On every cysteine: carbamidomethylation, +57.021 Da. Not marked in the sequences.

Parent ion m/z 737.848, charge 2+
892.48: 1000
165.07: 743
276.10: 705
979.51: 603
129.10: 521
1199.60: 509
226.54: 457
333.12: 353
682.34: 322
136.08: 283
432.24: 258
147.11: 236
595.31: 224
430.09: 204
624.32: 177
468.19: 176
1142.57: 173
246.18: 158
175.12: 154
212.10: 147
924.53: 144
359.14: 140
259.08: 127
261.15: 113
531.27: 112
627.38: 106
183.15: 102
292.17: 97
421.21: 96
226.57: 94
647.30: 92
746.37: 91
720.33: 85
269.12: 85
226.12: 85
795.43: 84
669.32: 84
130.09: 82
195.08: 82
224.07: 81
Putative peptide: M(ox)QGYSPLSYGEVK
Estimated confidence: near certain
Mods: oxidation on M1 | Formula: C65H99N15O22S | Calculated monoisotopic mass: 1473.6810 Da | Explained intensity: 65% | Protein match: Pilus retraction protein PilT (Ferpe_0773, H9UBJ7) | Protein's organism: Fervidobacterium pennivorans | Observed mass: 1473.681 Da | Residues whose order the peaks leave open: M1-Q2, G10-E11
Peak annotations: y_1-H2O (129.10), y_1-NH3 (130.09), imm(Y) (136.08), y_1 (147.11), b_2-CH4SO (212.10), y_2 (246.18), b_2-NH3 (259.08), b_3-CH4SO (269.12), b_2 (276.10), b_3 (333.12), int(LSYG) (421.21), y_4 (432.24), y_5 (595.31), int(PLSYGE) (647.30), y_6 (682.34), y_7 (795.43), y_8 (892.48), y_9 (979.51), y_10 (1142.57), y_11 (1199.60)

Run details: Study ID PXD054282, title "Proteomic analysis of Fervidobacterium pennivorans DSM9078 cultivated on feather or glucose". Source organism: Fervidobacterium pennivorans DSM 9078. The sample: strain: DSM 9078; genome: CP003260. Digestion of the proteins employed trypsin. These spectra were measured on Orbitrap Exploris 480.